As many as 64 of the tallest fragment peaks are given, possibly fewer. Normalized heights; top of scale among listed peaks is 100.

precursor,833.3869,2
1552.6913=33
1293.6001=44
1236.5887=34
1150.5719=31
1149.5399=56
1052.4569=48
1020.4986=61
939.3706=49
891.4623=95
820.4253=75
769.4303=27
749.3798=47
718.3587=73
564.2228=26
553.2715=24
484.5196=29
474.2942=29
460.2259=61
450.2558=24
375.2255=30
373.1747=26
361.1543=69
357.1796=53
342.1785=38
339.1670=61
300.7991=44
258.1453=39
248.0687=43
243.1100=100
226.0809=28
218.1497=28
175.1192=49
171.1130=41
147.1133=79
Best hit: IGSDGSEEAAETC(cam)VLK (high, 99%)
Chemical formula: C67H112N18O29S
Monoisotopic mass: 1664.7563 Da
Share of listed intensity explained: 44%
Cleavages seen: 11 of 15
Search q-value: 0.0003
Protein: Peroxisomal ATPase PEX1 (Pex1, D3ZZB2)
Location: 369-384
Protein's organism: Rattus norvegicus
Precursor neutral mass: 1664.759 Da
Order not shown by the fragments: E11-L15
Ion assignments: 147.1133 = y1, 171.1130 = b2, 258.1453 = b3, 361.1543 = internal-TC(cam)V, 373.1747 = b4, 749.3798 = y6, 820.4253 = y7, 891.4623 = y8, 1020.4986 = y9, 1149.5399 = y10, 1236.5887 = y11, 1293.6001 = y12, 1552.6913 = y15

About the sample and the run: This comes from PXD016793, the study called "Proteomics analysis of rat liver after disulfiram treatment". Organism: Rattus norvegicus. Experimental condition: strain: Sprague-Dawley; material: liver; treatment: none (standard diet alone); dose: 0 mg/kg body weight; medium: standard diet; time: 12 weeks. The peptides come from proteins digested with trypsin. Mass spectrometer: Q Exactive. Fragmentation method: HCD.